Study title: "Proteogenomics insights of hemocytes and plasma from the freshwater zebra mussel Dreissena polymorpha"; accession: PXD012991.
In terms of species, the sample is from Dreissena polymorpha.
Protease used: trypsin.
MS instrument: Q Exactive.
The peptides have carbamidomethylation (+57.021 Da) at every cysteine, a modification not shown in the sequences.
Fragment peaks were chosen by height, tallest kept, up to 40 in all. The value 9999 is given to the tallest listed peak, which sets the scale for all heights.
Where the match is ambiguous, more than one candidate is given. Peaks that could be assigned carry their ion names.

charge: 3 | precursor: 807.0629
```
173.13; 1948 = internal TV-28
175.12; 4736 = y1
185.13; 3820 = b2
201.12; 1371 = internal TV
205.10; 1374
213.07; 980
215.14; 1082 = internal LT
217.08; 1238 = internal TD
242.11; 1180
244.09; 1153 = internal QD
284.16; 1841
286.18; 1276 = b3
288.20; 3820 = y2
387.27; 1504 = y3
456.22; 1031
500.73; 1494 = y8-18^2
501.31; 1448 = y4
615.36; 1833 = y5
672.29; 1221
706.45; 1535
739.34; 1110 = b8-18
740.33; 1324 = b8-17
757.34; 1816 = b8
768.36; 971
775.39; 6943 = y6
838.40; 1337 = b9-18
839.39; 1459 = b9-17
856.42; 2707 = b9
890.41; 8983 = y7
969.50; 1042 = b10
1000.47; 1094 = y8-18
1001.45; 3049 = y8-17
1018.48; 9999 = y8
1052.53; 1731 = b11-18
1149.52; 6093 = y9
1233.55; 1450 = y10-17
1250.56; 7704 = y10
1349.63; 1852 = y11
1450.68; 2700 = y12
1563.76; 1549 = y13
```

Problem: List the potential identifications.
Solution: ALTDAGNNVLTVTMQDCNNVIR, very high, 99%

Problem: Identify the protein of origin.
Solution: Fibrinogen C-terminal domain-containing protein (DPMN_129865, A0A9D4H1Y3), residues 133 to 154.

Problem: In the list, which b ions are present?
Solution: b2, b3, b8, b9 and b10.

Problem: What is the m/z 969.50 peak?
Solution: m/z 969.50 is b10: the first 10 residues (ALTDAGNNVL), charge 1+.

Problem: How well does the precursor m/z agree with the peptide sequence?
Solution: theoretical_mz=807.0617; error=+1.5 ppm.